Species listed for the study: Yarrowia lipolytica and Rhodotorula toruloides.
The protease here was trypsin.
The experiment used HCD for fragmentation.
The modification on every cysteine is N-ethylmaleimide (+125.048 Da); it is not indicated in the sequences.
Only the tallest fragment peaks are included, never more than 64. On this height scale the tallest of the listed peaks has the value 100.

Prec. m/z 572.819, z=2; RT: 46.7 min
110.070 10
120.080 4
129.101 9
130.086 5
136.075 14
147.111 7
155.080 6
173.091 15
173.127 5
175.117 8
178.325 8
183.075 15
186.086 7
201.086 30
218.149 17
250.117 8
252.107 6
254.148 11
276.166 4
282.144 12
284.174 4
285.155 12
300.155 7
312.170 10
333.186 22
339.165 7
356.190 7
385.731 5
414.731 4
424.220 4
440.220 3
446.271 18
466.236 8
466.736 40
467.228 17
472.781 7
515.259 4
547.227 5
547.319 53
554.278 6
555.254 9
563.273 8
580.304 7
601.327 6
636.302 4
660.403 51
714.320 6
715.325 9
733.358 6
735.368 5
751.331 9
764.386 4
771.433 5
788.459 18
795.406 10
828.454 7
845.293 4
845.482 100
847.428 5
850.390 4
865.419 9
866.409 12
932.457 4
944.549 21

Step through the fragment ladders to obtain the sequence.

The 2+ precursor at m/z 572.819 corresponds to a neutral mass of 1143.623 Da.

y-ion ladder, read starting at the C-terminus, from H2O plus a proton (19.018):
y1 175.117: +156.099 = R
y2 276.166: +101.049 = T
y3 333.186: +57.020 = G
y4 446.271: +113.085 = L/I
y5 547.319: +101.048 = T
y6 660.403: +113.084 = L/I
y7 788.459: +128.056 = Q
y8 845.482: +57.023 = G
y9 944.549: +99.067 = V
Intact peptide (MH+) less the final y ion: 200.08 = possibly A + E

Starting from a proton (1.007), the b series reads from the N-terminus:
b2 201.086: +200.079 = possibly A + E
b3 300.155: +99.069 = V

Result: [gap 200.079]VGQLTLGTR, incomplete where a mass is shown. L is written for L/I.

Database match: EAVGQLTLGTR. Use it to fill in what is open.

- EA: calculated 200.080, observed 200.079
Calculated mass 1143.625 Da; observed 1143.623 Da.

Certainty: firm, 99%
Identified fragments: 173.091: a2 | 175.117: y1 | 183.075: b2-18 | 186.086: int(GQ) | 201.086: b2 | 276.166: y2 | 282.144: b3-18 | 285.155: int(VGQ) | 300.155: b3 | 333.186: y3 | 339.165: b4-18 | 356.190: int(AVGQ) | 385.731: y7-18^2 | 414.731: y8-17^2 | 446.271: y4 | 467.228: b5-18 | 472.781: y9^2 | 547.319: y5 | 580.304: b6-18 | 660.403: y6 | 771.433: y7-17 | 788.459: y7 | 828.454: y8-17 | 845.482: y8 | 944.549: y9